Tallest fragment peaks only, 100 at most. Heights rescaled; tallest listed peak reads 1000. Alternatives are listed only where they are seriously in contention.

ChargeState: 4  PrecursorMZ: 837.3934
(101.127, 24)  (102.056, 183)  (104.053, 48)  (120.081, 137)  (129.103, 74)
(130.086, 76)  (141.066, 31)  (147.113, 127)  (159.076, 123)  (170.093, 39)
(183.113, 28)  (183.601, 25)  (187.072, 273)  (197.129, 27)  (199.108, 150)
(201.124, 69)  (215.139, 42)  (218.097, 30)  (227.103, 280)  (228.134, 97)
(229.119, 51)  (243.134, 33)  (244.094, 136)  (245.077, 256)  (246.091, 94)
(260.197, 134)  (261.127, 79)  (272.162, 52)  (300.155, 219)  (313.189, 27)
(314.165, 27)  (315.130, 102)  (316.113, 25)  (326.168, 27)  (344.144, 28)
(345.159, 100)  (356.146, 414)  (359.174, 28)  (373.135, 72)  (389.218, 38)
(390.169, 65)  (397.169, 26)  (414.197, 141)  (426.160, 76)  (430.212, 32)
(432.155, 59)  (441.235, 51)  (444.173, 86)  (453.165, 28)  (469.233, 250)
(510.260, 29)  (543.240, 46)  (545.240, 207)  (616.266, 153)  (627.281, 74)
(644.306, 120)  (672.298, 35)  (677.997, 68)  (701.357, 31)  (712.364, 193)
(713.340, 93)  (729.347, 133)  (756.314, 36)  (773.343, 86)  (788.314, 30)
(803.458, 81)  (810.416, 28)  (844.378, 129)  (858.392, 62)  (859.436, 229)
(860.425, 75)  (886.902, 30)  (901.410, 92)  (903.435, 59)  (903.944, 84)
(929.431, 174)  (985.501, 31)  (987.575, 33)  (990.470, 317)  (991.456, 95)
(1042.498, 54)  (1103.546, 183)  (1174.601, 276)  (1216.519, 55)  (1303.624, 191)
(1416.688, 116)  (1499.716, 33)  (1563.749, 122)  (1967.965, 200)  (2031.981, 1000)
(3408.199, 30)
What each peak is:
y17+	2031.981
int. PEE	356.146
y8+	990.470
int. PE	227.103
y10+	1174.601
b2+	187.072
int. DE	245.077
y7+	859.436
b3+	300.155
b5+	545.240
y17-CH4SO+	1967.965
y6+	712.364
y11+	1303.624
E immonium	102.056
y9+	1103.546
int. PEEIM[+15.9949]	616.266
int. PE-CO	199.108
b4+	414.197
F immonium	120.081
int. GAD	244.094
y2+	260.197
int. PEEIM[+15.9949]L	729.347
b8+	844.378
y1+	147.113
a2+	159.076
y13+	1563.749
b6+	644.306
int. AGAD	315.130
int. NMV	345.159
int. IN	228.134
int. NM	246.091
b9+	901.410
b7+	773.343
y15++ 13C	903.944
int. IM[+15.9949]	261.127
y1-NH3+	130.086
b6-NH3+	627.281
y1-H2O+	129.103
int. GADE	373.135
int. VE-CO	201.124
y17+++	677.997
int. EIM[+15.9949]	390.169
y15++	903.435
b12+	1216.519
a3+	272.162
int. VE	229.119
M immonium	104.053
int. EI-CO	215.139
b7-NH3+	756.314
int. EI	243.134
y7++	430.212
int. NM-CO	218.097
int. DEV	344.144
int. INM	359.174
int. VP	197.129
b4-NH3+	397.169
int. ADE	316.113
ID: DAINMVEAGADEVPEEIM[+15.9949]LEAIMFGHEEIK
P(correct): 99%
Modifications: oxidation on M18 | Calculated monoisotopic mass: 3345.5455 Da | Precursor mass error: -0.3 ppm | Residues the ladder does not order: D1-A2, A10-E12, P14-E15, E16-I17, M18-L19, G25-E28

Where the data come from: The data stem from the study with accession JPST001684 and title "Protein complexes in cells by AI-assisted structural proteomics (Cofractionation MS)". The sample was taken from Bacillus subtilis subsp. subtilis str. 168. Recorded for this sample: strain: 168. The protein sample was treated with trypsin for digestion. Acquired on Q Exactive.